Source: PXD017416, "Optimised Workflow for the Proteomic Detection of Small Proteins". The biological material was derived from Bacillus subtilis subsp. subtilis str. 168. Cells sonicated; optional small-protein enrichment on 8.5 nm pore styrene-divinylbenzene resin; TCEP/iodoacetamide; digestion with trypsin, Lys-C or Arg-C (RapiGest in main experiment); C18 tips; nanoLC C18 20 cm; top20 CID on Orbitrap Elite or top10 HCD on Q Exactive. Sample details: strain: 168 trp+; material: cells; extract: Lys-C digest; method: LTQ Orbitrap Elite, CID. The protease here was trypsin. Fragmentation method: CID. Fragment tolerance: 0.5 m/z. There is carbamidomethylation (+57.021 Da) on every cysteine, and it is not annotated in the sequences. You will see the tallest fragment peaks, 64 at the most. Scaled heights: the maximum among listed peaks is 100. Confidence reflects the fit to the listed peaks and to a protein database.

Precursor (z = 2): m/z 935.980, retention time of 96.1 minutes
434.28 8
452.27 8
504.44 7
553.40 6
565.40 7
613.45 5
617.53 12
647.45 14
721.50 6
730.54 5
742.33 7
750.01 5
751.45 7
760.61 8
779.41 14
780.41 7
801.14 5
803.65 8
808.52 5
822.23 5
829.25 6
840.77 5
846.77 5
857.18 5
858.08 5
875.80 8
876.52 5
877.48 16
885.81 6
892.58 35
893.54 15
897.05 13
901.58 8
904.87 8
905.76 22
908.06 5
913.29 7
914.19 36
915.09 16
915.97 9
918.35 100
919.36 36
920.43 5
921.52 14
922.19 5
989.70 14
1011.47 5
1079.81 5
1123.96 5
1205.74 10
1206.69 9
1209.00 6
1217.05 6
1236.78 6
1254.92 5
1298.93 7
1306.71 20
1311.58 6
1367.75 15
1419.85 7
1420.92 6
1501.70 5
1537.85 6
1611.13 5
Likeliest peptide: [Carbamyl]-GHTLITTDGTTLLGADNK
ID confidence: moderate
Neutral mass: 1869.945 Da
Annotated peaks: 504.44 y5, 617.53 y6, 730.54 y7, 989.70 y10, 1205.74 y12, 1306.71 y13, 1419.85 y14, 452.27 b4, 565.40 b5, 1367.75 b13, 434.28 b4-H2O, 921.52 b9-H2O, 1236.78 b12-H2O, 1206.69 y12 iso1, 1420.92 y14 iso1